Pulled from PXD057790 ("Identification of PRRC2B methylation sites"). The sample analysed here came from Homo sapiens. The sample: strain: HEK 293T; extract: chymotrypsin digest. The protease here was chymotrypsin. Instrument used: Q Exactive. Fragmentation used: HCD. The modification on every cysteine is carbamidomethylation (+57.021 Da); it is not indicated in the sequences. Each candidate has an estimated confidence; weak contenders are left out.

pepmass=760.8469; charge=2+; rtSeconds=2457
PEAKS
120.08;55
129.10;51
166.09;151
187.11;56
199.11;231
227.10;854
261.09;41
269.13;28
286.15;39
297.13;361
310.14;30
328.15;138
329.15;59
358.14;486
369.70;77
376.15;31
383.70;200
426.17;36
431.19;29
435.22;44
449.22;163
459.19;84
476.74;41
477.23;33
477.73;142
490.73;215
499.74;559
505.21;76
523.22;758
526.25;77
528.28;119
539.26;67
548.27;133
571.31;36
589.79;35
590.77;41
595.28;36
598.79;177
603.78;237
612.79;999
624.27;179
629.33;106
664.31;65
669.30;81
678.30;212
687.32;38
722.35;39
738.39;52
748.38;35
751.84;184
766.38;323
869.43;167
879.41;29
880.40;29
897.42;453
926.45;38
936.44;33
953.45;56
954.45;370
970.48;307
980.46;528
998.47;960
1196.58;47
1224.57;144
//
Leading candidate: ERLETHMTPEMF (0.99)
Mods: none; Precursor error: -0.5 ppm; Share of listed intensity explained: 86%; Bond coverage: 9 of 11; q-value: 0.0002; Protein match: ATP-dependent RNA helicase A (DHX9, Q08211); Residues: 783-794; Stretches of unproven order: E1-R2, L3-E4
Explained peaks: y1 166.09 | y2 297.13 | y3 426.17 | y4 523.22 | y5 624.27 | b2 286.15 | b4 528.28 | b5 629.33 | b6 766.38 | b6^2+ 383.70 | b7 897.42 | b7^2+ 449.22 | b8 998.47 | b8^2+ 499.74 | b9^2+ 548.27 | b10 1224.57 | b10^2+ 612.79 | b11^2+ 678.30 | y4-H2O 505.21 | y11-H2O^2+ 687.32 | b2-NH3 269.13 | b6-H2O 748.38 | b7-H2O 879.41 | b7-NH3 880.40 | b8-H2O 980.46 | b8-H2O^2+ 490.73 | b9-H2O^2+ 539.26 | b10-H2O^2+ 603.78 | b11-H2O^2+ 669.30 | a6 738.39 | a7 869.43 | a8 970.48 | a10 1196.58 | p-H2O^2+ 751.84 | int(TP) 199.11 | int(PE) 227.10 | int(EM) 261.09 | int(TPE-H2O) 310.14 | int(TPE) 328.15 | int(PEM) 358.14 | int(MTPE) 459.19 | imm F 120.08